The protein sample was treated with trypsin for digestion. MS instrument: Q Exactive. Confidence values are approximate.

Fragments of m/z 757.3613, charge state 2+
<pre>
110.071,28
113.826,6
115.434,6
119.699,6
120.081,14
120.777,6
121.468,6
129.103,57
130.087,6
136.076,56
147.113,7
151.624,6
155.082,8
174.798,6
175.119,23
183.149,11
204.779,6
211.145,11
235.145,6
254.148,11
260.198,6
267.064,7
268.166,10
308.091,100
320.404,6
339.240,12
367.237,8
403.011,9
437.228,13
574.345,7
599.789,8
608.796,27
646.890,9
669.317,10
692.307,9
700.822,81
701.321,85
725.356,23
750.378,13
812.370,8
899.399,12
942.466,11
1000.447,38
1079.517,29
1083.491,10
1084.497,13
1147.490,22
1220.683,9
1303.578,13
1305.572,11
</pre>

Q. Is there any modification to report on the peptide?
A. Yes, report oxidation on M5 and carbamidomethylation on C12.

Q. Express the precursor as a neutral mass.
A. Mass (neutral) 1512.708 Da, computed as (m/z − 1.00728) × 2.

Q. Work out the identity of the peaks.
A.
175.119	y_1 +R
812.370	y_6
899.399	y_7 +S
1000.447	y_8 +T
1147.490	y_9 +M(ox)
1303.578	y_11 +GV
700.822	y_12++ +P
211.145	b_2 +LP
268.166	b_3 +G
367.237	b_4 +V
1083.491	y_9-CH4SO
692.307	y_12-NH3++
183.149	a_2
339.240	a_4
254.148	int. PGV
136.076	imm. Y
701.321	y_12++ isotope
1084.497	y_9-CH4SO isotope

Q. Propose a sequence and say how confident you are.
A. LPGVM(ox)TSLSNYC(cam)R
Confidence: high, 99%

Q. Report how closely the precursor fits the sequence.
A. The computed m/z is 757.3605; the error is therefore +1.0 ppm.

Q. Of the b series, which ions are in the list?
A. b2, b3 and b4.

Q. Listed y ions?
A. y1, y6, y7, y8, y9, y11 and y12.